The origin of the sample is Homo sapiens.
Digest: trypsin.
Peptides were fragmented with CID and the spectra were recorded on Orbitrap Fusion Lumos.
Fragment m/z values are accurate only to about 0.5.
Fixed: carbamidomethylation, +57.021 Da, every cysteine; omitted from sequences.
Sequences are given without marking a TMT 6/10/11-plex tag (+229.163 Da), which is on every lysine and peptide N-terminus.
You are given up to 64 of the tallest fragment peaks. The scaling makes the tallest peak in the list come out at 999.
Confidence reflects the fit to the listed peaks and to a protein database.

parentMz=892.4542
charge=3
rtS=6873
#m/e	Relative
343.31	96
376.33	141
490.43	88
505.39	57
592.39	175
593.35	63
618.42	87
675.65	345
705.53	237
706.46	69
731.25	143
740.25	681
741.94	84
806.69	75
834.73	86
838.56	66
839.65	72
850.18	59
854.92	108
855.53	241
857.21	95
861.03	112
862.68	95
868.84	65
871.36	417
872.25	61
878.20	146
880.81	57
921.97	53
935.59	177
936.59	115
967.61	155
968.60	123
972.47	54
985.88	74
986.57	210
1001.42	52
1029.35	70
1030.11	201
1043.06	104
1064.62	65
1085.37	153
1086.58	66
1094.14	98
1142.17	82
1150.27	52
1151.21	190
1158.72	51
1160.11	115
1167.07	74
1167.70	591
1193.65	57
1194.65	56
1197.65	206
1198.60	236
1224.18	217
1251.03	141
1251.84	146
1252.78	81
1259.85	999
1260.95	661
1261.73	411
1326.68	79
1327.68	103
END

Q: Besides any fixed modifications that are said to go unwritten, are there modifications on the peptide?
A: Modifications to report: none.

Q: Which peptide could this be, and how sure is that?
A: LFQGYETEEREETELSEK
Certainty: near certain
Next best: none

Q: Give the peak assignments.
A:
mz,ion
343.31,b1
376.33,y1
490.43,b2
505.39,y2
592.39,y3
593.35,y3 M+1
618.42,b3
675.65,y9(2+)
705.53,y4
706.46,y4 M+1
740.25,y10(2+)
741.94,b10(2+)
806.69,b11(2+)
838.56,b5
854.92,y12(2+)
871.36,b12(2+)
935.59,y6
936.59,y6 M+1
967.61,b6
985.88,b14(2+)
1064.62,y7
1167.07,y17(2+)
1193.65,y8
1197.65,b8
1326.68,b9

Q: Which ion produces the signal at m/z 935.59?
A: For m/z 935.59, the assignment is y6: the last 6 residues (TELSEK), charge 1+.

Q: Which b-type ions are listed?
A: b1, b2, b3, b5, b6, b8, b9, b10, b11, b12 and b14.